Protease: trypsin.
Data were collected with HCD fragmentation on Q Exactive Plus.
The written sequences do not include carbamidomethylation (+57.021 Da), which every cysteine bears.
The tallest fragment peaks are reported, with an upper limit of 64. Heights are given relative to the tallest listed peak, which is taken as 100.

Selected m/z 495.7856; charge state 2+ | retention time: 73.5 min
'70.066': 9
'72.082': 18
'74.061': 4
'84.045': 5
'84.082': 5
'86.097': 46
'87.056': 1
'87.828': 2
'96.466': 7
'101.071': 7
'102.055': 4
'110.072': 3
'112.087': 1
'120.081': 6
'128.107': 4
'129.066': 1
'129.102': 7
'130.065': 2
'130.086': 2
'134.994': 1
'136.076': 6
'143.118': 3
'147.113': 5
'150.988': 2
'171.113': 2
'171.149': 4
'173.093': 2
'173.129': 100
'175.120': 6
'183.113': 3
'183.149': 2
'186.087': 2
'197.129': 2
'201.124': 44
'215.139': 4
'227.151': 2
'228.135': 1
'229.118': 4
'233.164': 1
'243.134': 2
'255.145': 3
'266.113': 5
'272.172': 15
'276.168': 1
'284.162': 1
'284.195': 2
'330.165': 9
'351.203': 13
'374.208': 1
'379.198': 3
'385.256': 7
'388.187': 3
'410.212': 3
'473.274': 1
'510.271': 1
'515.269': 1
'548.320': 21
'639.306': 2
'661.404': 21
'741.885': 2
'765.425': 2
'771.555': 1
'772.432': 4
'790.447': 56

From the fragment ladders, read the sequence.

Since the precursor at m/z 495.7856 has charge 2+, its neutral mass is 989.557 Da.

y series (read from the C-terminus; start 19.018, water plus a proton):
y1 175.120: +156.102 = R
y2 272.172: +97.052 = P
y3 385.256: +113.084 = L/I
y4 548.320: +163.064 = Y
y5 661.404: +113.084 = L/I
y6 790.447: +129.043 = E
Interval from the last y ion to the full peptide (MH+): 200.12 = possibly L/I + S, or T + V

b ions: N-terminus first, starting mass one proton (1.007):
b2 201.124: +200.117 = possibly L/I + S, or T + V
b3 330.165: +129.041 = E

So far the sequence reads {200.117}ELYLPR, with masses in place of the unread parts. Each L may be isoleucine.

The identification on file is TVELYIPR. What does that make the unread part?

200.117 Da is TV, whose residues add up to 200.116.
Its calculated mass is 989.555 Da, and the precursor gives 989.557.

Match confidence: 99%
Peak identities:
70.066 P immonium
72.082 V immonium
74.061 a1
84.045 E-H2O immonium
86.097 L/I immonium
102.055 E immonium
112.087 R-NH3 immonium
136.076 Y immonium
173.129 a2
175.120 y1
183.113 b2-H2O
201.124 b2
215.139 int EL-CO
229.118 int VE
243.134 int EL
255.145 y2-NH3
272.172 y2
330.165 b3
374.208 int YIP
385.256 y3
548.320 y4
661.404 y5
772.432 y6-H2O
790.447 y6